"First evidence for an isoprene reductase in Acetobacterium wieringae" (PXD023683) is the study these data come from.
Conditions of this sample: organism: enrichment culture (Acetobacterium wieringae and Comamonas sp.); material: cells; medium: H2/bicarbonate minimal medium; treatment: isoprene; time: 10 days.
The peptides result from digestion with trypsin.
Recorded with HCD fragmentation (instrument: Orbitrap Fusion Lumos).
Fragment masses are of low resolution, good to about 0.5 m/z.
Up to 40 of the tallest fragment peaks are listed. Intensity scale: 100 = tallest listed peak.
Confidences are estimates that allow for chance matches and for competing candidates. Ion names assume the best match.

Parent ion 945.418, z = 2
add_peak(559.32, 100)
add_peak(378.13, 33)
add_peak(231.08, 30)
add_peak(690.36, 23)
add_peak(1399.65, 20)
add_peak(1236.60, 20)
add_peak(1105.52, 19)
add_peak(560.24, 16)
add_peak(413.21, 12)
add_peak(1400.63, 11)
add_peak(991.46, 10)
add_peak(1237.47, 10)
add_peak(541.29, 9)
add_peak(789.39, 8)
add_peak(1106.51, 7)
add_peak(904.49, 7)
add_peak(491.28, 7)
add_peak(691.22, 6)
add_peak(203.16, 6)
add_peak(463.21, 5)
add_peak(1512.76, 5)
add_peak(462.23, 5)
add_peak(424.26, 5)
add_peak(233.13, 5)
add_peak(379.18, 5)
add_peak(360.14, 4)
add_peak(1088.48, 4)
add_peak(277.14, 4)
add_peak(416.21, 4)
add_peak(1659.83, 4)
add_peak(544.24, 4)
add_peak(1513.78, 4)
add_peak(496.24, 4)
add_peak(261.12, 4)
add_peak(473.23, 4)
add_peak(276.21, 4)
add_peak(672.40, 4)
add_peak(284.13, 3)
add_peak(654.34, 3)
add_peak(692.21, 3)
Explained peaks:
a2+: 203.16
b2+: 231.08
y2+: 276.21
b3-H2O+: 360.14
b3+: 378.13
b3+ 13C: 379.18
y4+: 462.23
a4+: 463.21
b4-H2O+: 473.23
b4+: 491.28
y9++: 496.24
y5-H2O+: 541.29
y10-H2O++: 544.24
y5+: 559.32
y5+ 13C: 560.24
b5+: 654.34
y6-H2O+: 672.40
y6+: 690.36
y6+ 13C: 691.22
y7+: 789.39
y8+: 904.49
y9+: 991.46
y10-NH3+: 1088.48
y10+: 1105.52
y10+ 13C: 1106.51
y11+: 1236.60
y11+ 13C: 1237.47
y12+: 1399.65
y12+ 13C: 1400.63
y13+: 1512.76
y13+ 13C: 1513.78
y14+: 1659.83
Rank 1: TEFLYMNSDVMPGEEK
Match confidence: confident, 99%
Modifications: none | Elemental formula: C82H124N18O29S2 | Monoisotopic mass: 1888.8223 Da | Share of listed intensity explained: 91% | Cleavages seen: 12 of 15 | Residues the ladder does not order: T1-E2, G13-E14, E15-K16